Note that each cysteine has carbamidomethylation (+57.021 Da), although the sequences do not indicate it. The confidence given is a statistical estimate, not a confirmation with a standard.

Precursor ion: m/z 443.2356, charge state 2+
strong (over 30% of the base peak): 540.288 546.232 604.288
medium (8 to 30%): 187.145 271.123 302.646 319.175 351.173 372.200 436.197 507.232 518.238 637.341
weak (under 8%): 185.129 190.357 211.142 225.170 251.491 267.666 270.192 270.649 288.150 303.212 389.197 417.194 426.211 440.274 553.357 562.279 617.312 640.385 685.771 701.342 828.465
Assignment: LAPPAGGM(+15.99)R [0.99]
Modified residues: oxidation on M8
Elemental formula: C37H64N12O11S
Theoretical neutral mass: 884.4538 Da
Cleavages seen: 4 of 8
Observed mass: 884.457 Da
Stretches of unproven order: L1-A2, G6-R9
Peak labels: 185.129: b2 | 270.649: y6-CH4SO++ | 302.646: y6++ | 319.175: y7-CH4SO++ | 351.173: y7++ | 372.200: y4-CH4SO | 436.197: y4 | 507.232: y5 | 540.288: y6-CH4SO | 604.288: y6 | 637.341: y7-CH4SO | 701.342: y7

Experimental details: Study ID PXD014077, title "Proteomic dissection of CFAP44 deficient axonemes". organism=Leishmania mexicana MHOM/GT/2001/U1103. Sample conditions: strain: MHOM/GT/2001/U1103 Cas9 T7; material: flagellar skeletons (axonemes) of promastigotes; genotype: parental (Cas9 T7); extract: detergent- and salt-insoluble flagellar skeleton fraction. Enzymatic digestion was performed using trypsin. Which instrument and fragmentation? Q Exactive and HCD.